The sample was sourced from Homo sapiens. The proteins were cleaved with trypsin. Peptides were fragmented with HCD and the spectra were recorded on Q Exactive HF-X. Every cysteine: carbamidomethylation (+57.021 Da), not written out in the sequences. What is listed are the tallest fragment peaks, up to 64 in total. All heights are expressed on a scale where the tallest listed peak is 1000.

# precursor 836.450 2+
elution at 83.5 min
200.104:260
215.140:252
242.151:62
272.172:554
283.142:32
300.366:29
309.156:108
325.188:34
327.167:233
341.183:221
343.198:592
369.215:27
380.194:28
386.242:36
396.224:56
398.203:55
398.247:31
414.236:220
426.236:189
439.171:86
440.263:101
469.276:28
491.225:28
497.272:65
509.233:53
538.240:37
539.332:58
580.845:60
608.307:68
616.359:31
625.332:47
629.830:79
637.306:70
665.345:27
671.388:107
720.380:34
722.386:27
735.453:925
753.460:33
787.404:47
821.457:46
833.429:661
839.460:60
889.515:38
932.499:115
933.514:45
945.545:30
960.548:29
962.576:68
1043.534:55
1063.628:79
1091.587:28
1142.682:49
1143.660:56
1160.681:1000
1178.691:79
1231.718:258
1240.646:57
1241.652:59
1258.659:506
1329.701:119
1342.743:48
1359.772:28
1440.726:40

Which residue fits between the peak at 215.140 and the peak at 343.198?
Peak-to-peak difference 128.058; matches glutamine (Q), residue mass 128.059.

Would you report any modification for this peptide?
Yes; phosphorylation on S13.

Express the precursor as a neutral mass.
1670.885 Da, i.e. (m/z − 1.00728) × 2.

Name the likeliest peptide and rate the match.
TIQAPTQVPVVVS[Phospho]PR
Certainty: 99%

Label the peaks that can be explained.
  200.104 internal-QA
  215.140 b2
  242.151 internal-IQ
  272.172 y2
  309.156 internal-PTQ-H2O
  325.188 b3-H2O
  327.167 internal-PTQ
  343.198 b3
  386.242 a4
  396.224 b4-H2O
  398.203 internal-QAPT
  414.236 b4
  426.236 internal-PTQV
  439.171 y3
  440.263 y4-H3PO4
  538.240 y4
  539.332 y5-H3PO4
  580.845 y11-H3PO4^2
  616.359 y12-H3PO4^2
  629.830 y11^2
  637.306 y5
  665.345 y12^2
  720.380 y13-H2O^2
  722.386 b7-H2O
  735.453 y7-H3PO4
  821.457 b8-H2O
  833.429 y7
  839.460 b8
  932.499 y8
  962.576 y9-H3PO4
  1043.534 y9-NH3
  1063.628 y10-H3PO4
  1160.681 y11-H3PO4
  1231.718 y12-H3PO4
  1240.646 y11-H2O
  1241.652 y11-H2O iso1
  1258.659 y11
  1329.701 y12
  1359.772 y13-H3PO4
  1440.726 y13-NH3